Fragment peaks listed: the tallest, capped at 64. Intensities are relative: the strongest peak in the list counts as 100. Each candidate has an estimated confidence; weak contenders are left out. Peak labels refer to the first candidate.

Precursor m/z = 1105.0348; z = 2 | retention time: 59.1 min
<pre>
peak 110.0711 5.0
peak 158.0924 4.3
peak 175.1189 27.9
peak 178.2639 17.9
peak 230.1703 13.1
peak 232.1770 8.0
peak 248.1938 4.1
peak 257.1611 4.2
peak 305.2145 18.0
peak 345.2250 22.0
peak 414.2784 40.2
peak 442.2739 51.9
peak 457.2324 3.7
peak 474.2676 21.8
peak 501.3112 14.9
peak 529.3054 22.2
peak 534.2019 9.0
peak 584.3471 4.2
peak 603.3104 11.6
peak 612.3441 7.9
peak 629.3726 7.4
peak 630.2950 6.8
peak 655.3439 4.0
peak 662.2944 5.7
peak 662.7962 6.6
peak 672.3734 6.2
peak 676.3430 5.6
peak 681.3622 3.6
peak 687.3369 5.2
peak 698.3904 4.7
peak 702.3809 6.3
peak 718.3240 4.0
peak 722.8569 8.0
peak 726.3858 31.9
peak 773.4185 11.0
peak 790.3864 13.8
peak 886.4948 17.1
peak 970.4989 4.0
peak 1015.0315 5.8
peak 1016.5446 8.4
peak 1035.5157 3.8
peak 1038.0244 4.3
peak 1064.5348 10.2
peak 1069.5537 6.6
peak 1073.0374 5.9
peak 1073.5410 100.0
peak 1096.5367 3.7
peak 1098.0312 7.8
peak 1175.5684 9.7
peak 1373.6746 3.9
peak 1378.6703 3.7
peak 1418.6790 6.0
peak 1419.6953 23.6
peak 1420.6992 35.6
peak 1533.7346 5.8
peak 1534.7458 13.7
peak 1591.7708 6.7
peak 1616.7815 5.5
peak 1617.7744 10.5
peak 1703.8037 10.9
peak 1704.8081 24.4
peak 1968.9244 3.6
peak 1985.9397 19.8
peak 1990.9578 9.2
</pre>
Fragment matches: 175.1189 is y1, 345.2250 is y3, 474.2676 is y4, 603.3104 is y5, 702.3809 is y6, 773.4185 is y7, 886.4948 is y8, 1175.5684 is y10, 1419.6953 is y12, 1533.7346 is y13, 442.2739 is b1, 529.3054 is b2, 676.3430 is b3, 790.3864 is b4, 662.2944 is b8++, 158.0924 is y1-NH3, 257.1611 is y2-NH3, 1616.7815 is y14-CH4SO, 1703.8037 is y15-CH4SO, 612.3441 is b3-CH4SO, 726.3858 is b4-CH4SO, 414.2784 is a1, 501.3112 is a2, 1073.0374 is precursor-CH4SO++, 1096.5367 is precursor-NH3++, 534.2019 is internal PFC(cam)E, 718.3240 is internal PFC(cam)EIA, 110.0711 is Imm-H, 305.2145 is intact tag, 662.7962 is b8++ M+1, 1420.6992 is y12 M+1, 1617.7744 is y14-CH4SO M+1
Best candidate: (tmtpro)-HSM(ox)NPFC(cam)EIAVEEAVR [strong, 90%]
Modified residues: a TMTpro tag on the N-terminus, oxidation on M3 and carbamidomethylation on C7
Molecular formula: C88[13C]7H150N24[15N]2O30S2
Calculated monoisotopic mass: 2208.0628 Da
Explained intensity: 58%
Bond coverage: 12 of 15
Observed mass: 2208.055 Da
Order not fixed by the main ion series: P5-F6, C7-E8, A14-V15

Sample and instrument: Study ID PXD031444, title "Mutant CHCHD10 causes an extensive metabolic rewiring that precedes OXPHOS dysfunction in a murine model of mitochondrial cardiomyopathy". The sample material stems from Mus musculus. Experimental condition: material: heart. The peptides result from digestion with trypsin. Spectra from Orbitrap Fusion Lumos, fragmentation method HCD.